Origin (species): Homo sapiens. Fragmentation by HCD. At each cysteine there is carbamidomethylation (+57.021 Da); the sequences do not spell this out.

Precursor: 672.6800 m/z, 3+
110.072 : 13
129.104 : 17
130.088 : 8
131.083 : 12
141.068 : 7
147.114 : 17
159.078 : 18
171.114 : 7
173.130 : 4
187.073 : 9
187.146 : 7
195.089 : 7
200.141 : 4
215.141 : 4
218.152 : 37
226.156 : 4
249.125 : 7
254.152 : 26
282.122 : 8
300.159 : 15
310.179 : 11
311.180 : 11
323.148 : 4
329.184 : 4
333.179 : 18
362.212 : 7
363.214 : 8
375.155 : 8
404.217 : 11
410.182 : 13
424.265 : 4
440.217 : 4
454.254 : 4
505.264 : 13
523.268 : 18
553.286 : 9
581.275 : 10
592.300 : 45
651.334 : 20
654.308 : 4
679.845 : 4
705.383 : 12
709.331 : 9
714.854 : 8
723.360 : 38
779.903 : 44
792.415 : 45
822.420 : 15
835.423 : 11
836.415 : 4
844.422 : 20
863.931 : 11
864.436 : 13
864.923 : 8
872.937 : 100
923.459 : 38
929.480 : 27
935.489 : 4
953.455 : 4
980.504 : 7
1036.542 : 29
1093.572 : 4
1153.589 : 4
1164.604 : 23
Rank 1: GTLGEISGHQLMSLSTADAK, firm
Mods: none
Elemental formula: C84H142N24O31S
Calculated monoisotopic mass: 2014.9994 Da
Protein: Phytanoyl-CoA hydroxylase-interacting protein (PHYHIP, Q92561)
Protein positions: 297-316
Species: Homo sapiens
Observed mass: 2015.018 Da
Residues whose order the peaks leave open: G1-T2
Fragment ions:
110.072 : 13 <imm H>
129.104 : 17 <y1-18>
130.088 : 8 <y1-17>
131.083 : 12 <a2>
141.068 : 7 <b2-18>
147.114 : 17 <y1>
159.078 : 18 <b2>
171.114 : 7 <LG internal>
173.130 : 4 <?>
187.073 : 9 <GE internal>
187.146 : 7 <TL-28 internal>
195.089 : 7 <GH internal>
200.141 : 4 <y2-18>
215.141 : 4 <TL internal>
218.152 : 37 <y2>
226.156 : 4 <?>
249.125 : 7 <?>
254.152 : 26 <b3-18>
282.122 : 8 <SGH internal>
300.159 : 15 <LGE internal>
310.179 : 11 <?>
311.180 : 11 <?>
323.148 : 4 <GHQ internal>
329.184 : 4 <b4>
333.179 : 18 <y3>
362.212 : 7 <?>
363.214 : 8 <?>
375.155 : 8 <STAD internal>
404.217 : 11 <y4>
410.182 : 13 <SGHQ internal>
424.265 : 4 <?>
440.217 : 4 <b5-18>
454.254 : 4 <?>
505.264 : 13 <y5>
523.268 : 18 <?>
553.286 : 9 <?>
581.275 : 10 <?>
592.300 : 45 <y6>
651.334 : 20 <y12^2+>
654.308 : 4 <?>
679.845 : 4 <y13^2+>
705.383 : 12 <y7>
709.331 : 9 <?>
714.854 : 8 <y14-17^2+>
723.360 : 38 <y14^2+>
779.903 : 44 <y15^2+>
792.415 : 45 <y8>
822.420 : 15 <?>
835.423 : 11 <y16-18^2+>
836.415 : 4 <?>
844.422 : 20 <y16^2+>
863.931 : 11 <y17-18^2+>
864.436 : 13 <y17-18^2+ isotope>
864.923 : 8 <?>
872.937 : 100 <y17^2+>
923.459 : 38 <y9>
929.480 : 27 <y18^2+>
935.489 : 4 <?>
953.455 : 4 <?>
980.504 : 7 <?>
1036.542 : 29 <y10>
1093.572 : 4 <b11>
1153.589 : 4 <?>
1164.604 : 23 <y11>